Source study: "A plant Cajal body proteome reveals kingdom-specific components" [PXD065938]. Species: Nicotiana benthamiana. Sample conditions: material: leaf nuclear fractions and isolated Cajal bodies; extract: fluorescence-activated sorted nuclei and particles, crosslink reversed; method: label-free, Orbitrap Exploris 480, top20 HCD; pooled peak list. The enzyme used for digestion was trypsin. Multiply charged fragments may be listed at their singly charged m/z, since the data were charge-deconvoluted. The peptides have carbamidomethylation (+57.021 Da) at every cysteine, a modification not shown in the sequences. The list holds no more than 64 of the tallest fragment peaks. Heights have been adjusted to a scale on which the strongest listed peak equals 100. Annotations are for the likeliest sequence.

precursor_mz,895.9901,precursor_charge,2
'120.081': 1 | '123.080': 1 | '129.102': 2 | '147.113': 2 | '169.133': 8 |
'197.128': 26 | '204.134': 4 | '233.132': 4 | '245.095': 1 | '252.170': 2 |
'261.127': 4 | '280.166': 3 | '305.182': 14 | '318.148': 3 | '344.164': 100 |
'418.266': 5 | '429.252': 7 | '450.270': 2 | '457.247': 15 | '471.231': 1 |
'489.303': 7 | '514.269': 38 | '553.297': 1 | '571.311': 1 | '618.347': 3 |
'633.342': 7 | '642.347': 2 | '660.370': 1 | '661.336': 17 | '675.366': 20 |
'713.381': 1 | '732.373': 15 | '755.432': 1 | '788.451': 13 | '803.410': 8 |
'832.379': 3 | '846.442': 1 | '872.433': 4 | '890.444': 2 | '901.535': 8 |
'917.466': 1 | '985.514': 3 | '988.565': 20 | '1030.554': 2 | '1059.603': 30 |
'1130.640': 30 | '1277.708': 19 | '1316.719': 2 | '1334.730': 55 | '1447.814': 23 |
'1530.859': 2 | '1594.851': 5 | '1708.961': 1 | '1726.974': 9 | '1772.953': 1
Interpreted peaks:
147.113  y(1)
204.134  y(2)
305.182  y(3)
418.266  y(4)
489.303  y(5)
618.347  y(6)
675.366  y(7)
788.451  y(8)
901.535  y(9)
988.565  y(10)
1059.603  y(11)
1130.640  y(12)
1277.708  y(13)
1334.730  y(14)
1447.814  y(15)
1594.851  y(16)
197.128  b(2)
344.164  b(3)
457.247  b(4)
514.269  b(5)
661.336  b(6)
732.373  b(7)
803.410  b(8)
890.444  b(9)
129.102  y(1)-H2O
1316.719  y(14)-H2O
1530.859  y(16)-CH4SO
280.166  b(3)-CH4SO
450.270  b(5)-CH4SO
872.433  b(9)-H2O
985.514  b(10)-H2O
169.133  a(2)
429.252  a(4)
633.342  a(6)
233.132  internal-M[+15.9949]I-CO
261.127  internal-M[+15.9949]I
318.148  internal-M[+15.9949]IG
120.081  immonium F
Best match: [+26.0157]-VAM[+15.9949]IGFAASLLGEAITGK
Certainty: high, 90%
Modifications: an acetaldehyde adduct on the N-terminus and oxidation on M3
Monoisotopic mass: 1789.9648 Da
Mass error: +0.5 ppm
Backbone bonds with an ion: 16 of 17
Order taken from the database: V1-A2